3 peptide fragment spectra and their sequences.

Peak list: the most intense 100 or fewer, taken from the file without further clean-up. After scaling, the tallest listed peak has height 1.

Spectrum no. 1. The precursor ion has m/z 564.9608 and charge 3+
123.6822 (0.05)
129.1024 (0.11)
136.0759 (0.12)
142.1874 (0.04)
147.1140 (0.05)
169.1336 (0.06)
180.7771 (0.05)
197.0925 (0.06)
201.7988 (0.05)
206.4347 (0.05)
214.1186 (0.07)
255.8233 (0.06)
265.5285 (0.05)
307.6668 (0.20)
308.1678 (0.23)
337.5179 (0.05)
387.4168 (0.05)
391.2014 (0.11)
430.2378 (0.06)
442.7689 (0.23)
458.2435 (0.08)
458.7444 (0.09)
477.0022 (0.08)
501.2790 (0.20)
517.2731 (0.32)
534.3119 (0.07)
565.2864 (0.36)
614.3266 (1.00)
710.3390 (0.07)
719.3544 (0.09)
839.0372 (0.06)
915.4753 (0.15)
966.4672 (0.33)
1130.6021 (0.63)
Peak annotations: y6 at 614.3266 | b11 at 966.4672 | y5 at 517.2731 | y6++ at 307.6668 | b8++ at 391.2014 | b7 at 710.3390 | y4 at 430.2378
What it could be:
  TSAAHLEAGAGLPSSAPR, 0.90
Elemental formula: C71H117N23O25
Protein match: Calcium channel flower (LOC113501107, A0A7E5WCP3)
Protein positions: 156-173

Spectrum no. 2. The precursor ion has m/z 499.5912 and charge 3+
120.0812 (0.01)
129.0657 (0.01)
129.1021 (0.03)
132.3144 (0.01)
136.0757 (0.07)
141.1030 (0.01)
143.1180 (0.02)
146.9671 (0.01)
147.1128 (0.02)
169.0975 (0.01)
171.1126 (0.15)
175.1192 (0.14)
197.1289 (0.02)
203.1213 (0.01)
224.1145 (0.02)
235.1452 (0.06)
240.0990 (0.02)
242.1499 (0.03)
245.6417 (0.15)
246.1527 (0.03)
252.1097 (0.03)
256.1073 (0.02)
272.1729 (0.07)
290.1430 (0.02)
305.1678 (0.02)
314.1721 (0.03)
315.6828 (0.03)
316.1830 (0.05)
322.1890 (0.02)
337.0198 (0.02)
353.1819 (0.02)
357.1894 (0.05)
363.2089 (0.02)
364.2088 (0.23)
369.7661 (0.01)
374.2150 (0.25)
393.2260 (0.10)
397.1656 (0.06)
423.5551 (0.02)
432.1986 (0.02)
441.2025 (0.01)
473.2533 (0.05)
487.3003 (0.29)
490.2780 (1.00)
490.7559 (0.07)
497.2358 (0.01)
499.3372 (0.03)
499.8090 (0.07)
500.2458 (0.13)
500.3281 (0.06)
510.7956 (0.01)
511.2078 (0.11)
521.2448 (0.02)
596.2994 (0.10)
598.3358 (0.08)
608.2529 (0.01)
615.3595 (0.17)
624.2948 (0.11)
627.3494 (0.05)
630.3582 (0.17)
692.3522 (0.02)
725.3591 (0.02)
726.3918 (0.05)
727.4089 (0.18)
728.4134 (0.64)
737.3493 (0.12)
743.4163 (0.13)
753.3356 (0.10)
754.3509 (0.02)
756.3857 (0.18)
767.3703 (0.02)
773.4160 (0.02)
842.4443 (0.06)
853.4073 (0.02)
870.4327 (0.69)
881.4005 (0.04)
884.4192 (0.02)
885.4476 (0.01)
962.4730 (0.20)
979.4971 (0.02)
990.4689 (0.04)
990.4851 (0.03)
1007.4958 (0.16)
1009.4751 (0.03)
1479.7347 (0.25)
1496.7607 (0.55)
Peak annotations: y4 at 490.2780 | b7 at 870.4327 | prec at 1496.7607 | b6 at 756.3857 | b8 at 1007.4958 | y4++ at 245.6417 | y1 at 175.1192 | y3 at 393.2260 | y4-NH3 at 473.2533 | b5 at 627.3494 | b8-NH3 at 990.4689 | b5++ at 314.1721 | y11++ at 692.3522 | y10+++ at 423.5551 | b7-NH3 at 853.4073 | a8 at 979.4971 | y2 at 322.1890 | b5-H2O++ at 305.1678 | b4-NH3 at 497.2358 | imm. F at 120.0812
What it could be:
  IDRELENHPAFR, 0.99
Elemental formula: C65H101N21O20

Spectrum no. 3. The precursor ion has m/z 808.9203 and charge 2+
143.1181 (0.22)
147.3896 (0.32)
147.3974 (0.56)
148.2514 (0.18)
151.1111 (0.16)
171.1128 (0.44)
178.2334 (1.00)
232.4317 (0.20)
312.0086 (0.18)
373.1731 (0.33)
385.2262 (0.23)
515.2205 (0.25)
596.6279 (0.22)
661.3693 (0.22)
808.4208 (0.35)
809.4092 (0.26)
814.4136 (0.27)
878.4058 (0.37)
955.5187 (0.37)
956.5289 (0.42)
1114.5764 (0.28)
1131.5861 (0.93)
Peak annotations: y10 at 1131.5861 | b2 at 171.1128 | b4 at 373.1731 | y3 at 385.2262 | y5 at 661.3693 | a2 at 143.1181
What it could be:
  VASDIGNALDYLHTK, 0.90
Elemental formula: C71H113N19O24
Protein match: Lymphokine-activated killer T-cell-originated protein kinase (LOC113508814, A0A7E5X5J1)
Protein positions: 134-148

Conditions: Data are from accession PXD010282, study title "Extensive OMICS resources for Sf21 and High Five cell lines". Species listed for the study: Spodoptera frugiperda and Trichoplusia ni. The proteins underwent trypsin digestion. Fragment peaks have been charge-reduced to 1+ wherever their charge could be determined.